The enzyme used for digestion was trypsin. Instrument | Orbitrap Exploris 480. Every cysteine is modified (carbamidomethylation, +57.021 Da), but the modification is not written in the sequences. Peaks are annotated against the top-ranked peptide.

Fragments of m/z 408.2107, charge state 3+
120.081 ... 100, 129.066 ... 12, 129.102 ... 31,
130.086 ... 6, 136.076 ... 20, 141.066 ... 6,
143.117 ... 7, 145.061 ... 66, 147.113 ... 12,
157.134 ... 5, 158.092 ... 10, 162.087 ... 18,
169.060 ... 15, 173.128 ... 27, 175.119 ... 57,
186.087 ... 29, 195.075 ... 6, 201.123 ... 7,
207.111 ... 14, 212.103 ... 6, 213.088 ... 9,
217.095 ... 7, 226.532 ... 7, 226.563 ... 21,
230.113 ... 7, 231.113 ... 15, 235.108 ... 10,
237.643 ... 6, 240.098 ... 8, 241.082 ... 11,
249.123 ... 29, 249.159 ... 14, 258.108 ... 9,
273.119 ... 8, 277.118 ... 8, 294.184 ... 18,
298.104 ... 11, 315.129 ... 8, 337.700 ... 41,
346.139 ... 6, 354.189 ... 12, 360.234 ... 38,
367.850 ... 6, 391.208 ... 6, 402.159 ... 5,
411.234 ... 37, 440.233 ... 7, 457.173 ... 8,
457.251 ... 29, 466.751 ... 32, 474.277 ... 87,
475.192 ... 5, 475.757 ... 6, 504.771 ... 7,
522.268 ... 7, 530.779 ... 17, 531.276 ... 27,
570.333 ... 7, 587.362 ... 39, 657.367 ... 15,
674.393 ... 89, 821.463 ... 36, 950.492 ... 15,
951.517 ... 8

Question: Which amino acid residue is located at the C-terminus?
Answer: Arginine, written R.

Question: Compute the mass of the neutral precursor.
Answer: 1221.610 Da, where the mass equals 3 times (m/z − 1.00728).

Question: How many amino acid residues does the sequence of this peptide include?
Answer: 11 residues in total.

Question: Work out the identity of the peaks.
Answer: y1 at 175.119, y3 at 360.234, y4 at 474.277, y4(2+) at 237.643, y5 at 587.362, y5(2+) at 294.184, y6 at 674.393, y6(2+) at 337.700, y7 at 821.463, y7(2+) at 411.234, y8(2+) at 475.757, b2 at 145.061, b3 at 273.119, b4 at 402.159, y1-NH3 at 158.092, y4-NH3 at 457.251, y5-NH3 at 570.333, y6-NH3 at 657.367, y8-H2O(2+) at 466.751, y9-H2O(2+) at 530.779, y9-NH3(2+) at 531.276, internal-SL-CO at 173.128, internal-GQ at 186.087, internal-SL at 201.123, internal-FS-CO at 207.111, internal-FS-H2O at 217.095, internal-QE-CO at 230.113, internal-FS at 235.108, internal-QE-H2O at 240.098, internal-EF-CO at 249.123, internal-QE at 258.108, internal-EF at 277.118, internal-GQE at 315.129, Imm-F at 120.081

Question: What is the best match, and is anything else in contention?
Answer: SGQEFSLNGKR - 99%

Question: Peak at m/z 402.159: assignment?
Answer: That's b4 at m/z 402.159, in other words the first 4 residues (SGQE), charge 1+.

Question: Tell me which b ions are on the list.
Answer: b2, b3 and b4.

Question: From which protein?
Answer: PDZ domain-containing protein (Ferpe_0387, H9UAI4), residues 76 to 86.

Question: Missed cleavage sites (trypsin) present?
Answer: The chain stayed uncut after K10, which makes 1.